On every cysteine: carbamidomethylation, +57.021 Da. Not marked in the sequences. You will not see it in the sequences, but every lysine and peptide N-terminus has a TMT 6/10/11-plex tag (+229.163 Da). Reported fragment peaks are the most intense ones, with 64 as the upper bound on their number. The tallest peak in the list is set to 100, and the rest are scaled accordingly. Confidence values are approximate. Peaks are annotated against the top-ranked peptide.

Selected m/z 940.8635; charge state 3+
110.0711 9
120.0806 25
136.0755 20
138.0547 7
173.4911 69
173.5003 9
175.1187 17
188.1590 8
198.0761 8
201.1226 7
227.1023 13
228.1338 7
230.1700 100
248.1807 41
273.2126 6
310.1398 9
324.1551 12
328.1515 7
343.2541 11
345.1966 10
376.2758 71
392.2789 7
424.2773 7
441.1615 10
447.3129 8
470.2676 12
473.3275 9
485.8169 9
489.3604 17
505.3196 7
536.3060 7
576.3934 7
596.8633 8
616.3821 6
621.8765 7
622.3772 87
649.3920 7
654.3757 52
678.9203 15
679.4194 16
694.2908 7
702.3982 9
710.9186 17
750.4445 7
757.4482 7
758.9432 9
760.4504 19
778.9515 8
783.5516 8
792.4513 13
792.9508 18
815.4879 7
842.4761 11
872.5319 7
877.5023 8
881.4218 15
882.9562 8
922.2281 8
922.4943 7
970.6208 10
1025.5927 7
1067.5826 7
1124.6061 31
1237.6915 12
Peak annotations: y(1) +R = 175.1187, y(5) = 616.3821, y(7) +PE = 842.4761, y(8)++ +P = 470.2676, y(10) +GA = 1067.5826, y(11) +G = 1124.6061, y(12) +I = 1237.6915, b(3)++ +M(ox)KI = 424.2773, b(6)++ +PFT = 596.8633, b(7)++ +D = 654.3757, b(8)++ +I = 710.9186, b(9)++ +Y = 792.4513, b(11)++ +IG = 877.5023, y(8)-NH3 = 922.4943, b(3)-CH4SO = 783.5516, b(8)-NH3++ = 702.3982, internal IGG = 228.1338, internal PPE = 324.1551, imm F = 120.0806, imm Y = 136.0755, cleaved tag = 230.1700, b(9)++ M+1 = 792.9508
Interpretation: M(ox)KIPFTDIYIGGAPPEILQSR
Certainty: very high, 99%
Chemical formula: C124[13C]8H212N28[15N]2O35S | Monoisotopic mass: 2819.5661 Da | Mass error: +0.9 ppm | Bond coverage: 11 of 20 | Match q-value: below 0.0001 | Precursor neutral mass: 2819.569 Da | Residues the ladder does not order: M1-I3, P4-T6, G12-A13, P15-E16, I17-S20

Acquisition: Sample origin: Sus scrofa domesticus. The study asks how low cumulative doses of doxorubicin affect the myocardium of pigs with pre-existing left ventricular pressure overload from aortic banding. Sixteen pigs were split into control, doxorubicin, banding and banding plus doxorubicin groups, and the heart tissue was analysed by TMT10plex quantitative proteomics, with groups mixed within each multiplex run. Experimental condition: strain: Large White; material: myocardial tissue. Protease: trypsin. MS instrument: Orbitrap Fusion | fragmentation: HCD.